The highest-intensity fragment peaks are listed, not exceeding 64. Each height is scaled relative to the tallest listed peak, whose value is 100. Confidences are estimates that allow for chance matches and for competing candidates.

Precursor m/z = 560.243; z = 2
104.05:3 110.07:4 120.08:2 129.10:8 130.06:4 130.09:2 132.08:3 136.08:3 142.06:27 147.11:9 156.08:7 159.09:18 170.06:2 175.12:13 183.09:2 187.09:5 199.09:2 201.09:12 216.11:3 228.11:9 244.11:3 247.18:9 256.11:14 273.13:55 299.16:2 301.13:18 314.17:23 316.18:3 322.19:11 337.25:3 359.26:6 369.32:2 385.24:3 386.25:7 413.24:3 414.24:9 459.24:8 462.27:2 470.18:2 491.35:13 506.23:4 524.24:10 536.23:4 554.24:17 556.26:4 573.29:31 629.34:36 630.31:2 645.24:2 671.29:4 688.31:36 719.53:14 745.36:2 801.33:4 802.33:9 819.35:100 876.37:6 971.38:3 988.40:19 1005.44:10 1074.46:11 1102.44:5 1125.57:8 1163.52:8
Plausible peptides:
1) (cam)-GWMDNHFR - favoured
Precursor neutral mass: 1118.471 Da
What each peak is:
175.12	y1
322.19	y2
459.24	y3
573.29	y4
688.31	y5
819.35	y6
1005.44	y7
301.13	b2
556.26	y4-NH3
671.29	y5-NH3
802.33	y6-NH3
988.40	y7-NH3
273.13	a2
104.05	Imm-M
110.07	Imm-H
120.08	Imm-F
159.09	Imm-W

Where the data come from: The sample material stems from Mus musculus. The study characterises the proteins secreted by mouse placental endocrine (junctional zone) trophoblasts to build a placental secretome map and find candidate biomarkers of pregnancy complications. Conditioned media and cells of primary trophoblast cultures, FACS-sorted endocrine trophoblasts, and plasma from pregnant and non-pregnant mice were analysed by LC-MS/MS. The enzyme used for digestion was trypsin. The measurements were made on Q Exactive.